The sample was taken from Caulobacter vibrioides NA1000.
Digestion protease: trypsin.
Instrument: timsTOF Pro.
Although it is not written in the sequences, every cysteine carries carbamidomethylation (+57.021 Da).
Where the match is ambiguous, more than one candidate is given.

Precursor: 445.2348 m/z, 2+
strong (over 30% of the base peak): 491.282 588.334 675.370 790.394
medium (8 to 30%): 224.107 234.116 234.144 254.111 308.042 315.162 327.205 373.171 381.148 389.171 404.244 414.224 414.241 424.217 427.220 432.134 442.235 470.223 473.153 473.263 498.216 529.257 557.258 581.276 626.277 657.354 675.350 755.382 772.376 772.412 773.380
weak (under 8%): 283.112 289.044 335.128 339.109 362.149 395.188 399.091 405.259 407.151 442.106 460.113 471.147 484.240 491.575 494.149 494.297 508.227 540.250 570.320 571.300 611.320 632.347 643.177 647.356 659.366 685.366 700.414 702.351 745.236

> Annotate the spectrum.
234.144,y2 +SK
404.244,y4 +GL
491.282,y5 +S
588.334,y6 +P
675.370,y7 +S
790.394,y8 +D
473.263,y5-H2O
570.320,y6-H2O
571.300,y6-NH3
657.354,y7-H2O
772.376,y8-H2O

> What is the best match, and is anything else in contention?
VDSPSGLSK
Match confidence: 99%

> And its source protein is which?
Old yellow enzyme (OYE)-family NADH:flavin oxidoreductase (CCNA_02213, A0A0H3C8H7), residues 118 to 126.